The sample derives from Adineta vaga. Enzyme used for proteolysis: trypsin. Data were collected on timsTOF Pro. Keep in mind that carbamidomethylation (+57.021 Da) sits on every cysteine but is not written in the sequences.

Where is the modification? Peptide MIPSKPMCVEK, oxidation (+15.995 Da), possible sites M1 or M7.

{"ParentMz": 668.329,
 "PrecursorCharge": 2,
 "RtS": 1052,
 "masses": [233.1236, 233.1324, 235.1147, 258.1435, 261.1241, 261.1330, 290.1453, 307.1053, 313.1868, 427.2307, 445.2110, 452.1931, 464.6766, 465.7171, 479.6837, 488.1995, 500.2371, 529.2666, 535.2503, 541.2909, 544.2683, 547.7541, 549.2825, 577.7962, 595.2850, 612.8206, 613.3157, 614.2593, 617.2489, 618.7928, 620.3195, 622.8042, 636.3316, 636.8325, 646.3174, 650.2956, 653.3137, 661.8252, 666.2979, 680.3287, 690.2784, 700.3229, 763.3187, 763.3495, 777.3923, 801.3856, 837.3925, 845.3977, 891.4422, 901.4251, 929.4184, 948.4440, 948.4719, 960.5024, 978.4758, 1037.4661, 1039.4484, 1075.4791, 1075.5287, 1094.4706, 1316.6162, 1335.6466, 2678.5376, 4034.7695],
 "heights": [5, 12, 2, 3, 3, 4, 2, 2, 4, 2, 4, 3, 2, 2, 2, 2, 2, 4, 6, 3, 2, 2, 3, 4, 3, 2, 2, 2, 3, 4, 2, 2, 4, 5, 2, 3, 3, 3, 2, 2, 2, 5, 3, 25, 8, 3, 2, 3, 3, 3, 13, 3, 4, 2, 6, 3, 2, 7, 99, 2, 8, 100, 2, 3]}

The signal assigned to y6 at 763.3495, y8 at 978.4758 and y9 at 1075.5287 is compatible with M1 and not with M7. The site is M1: M(+15.99)IPSKPMCVEK.

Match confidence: high, 99%
Interpreted peaks: 233.1324 = a2 | 258.1435 = y2-H2O | 261.1241 = b2 | 313.1868 = internal PSK | 445.2110 = b4 | 488.1995 = internal PMCV | 529.2666 = y9-H2O^2 | 535.2503 = y4 | 595.2850 = b10^2 | 636.3316 = precursor-CH4SO^2 | 636.8325 = precursor-CH4SO^2 isotope | 666.2979 = y5 | 763.3495 = y6 | 801.3856 = b7 | 891.4422 = y7 | 978.4758 = y8 | 1075.5287 = y9 | 1335.6466 = precursor